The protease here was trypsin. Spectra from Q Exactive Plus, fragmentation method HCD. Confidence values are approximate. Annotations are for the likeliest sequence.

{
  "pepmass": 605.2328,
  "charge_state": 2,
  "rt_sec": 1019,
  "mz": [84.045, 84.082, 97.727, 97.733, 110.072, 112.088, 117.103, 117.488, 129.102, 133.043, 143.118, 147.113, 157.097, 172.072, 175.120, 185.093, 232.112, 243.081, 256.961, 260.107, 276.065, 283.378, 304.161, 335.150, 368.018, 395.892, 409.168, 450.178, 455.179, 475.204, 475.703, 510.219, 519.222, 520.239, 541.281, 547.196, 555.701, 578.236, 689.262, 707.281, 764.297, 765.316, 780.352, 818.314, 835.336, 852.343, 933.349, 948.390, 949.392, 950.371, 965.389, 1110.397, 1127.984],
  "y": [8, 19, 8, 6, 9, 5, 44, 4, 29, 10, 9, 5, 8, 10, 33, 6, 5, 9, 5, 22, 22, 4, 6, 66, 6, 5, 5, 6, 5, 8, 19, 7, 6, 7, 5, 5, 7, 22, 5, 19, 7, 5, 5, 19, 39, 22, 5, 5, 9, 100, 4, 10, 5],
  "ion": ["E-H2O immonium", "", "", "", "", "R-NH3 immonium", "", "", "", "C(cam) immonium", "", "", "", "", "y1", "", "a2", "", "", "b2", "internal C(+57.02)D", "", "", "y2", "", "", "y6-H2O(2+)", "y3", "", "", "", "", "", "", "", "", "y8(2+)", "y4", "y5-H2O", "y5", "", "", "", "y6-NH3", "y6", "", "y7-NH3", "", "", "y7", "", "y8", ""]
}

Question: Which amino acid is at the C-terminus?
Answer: That is arginine (R).

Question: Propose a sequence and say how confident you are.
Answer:
#1 VC(+57.02)DQEQDC(+57.02)R [near certain]

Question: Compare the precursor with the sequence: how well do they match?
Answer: The m/z calculates to 605.2348, so the error is -3.3 ppm.

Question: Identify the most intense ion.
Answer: The signal at m/z 950.371 corresponds to y7, namely the last 7 residues (DQEQDCR), charge 1+.

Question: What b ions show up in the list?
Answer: b2.

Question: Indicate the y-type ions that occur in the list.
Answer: y1, y2, y3, y4, y5, y6, y7 and y8.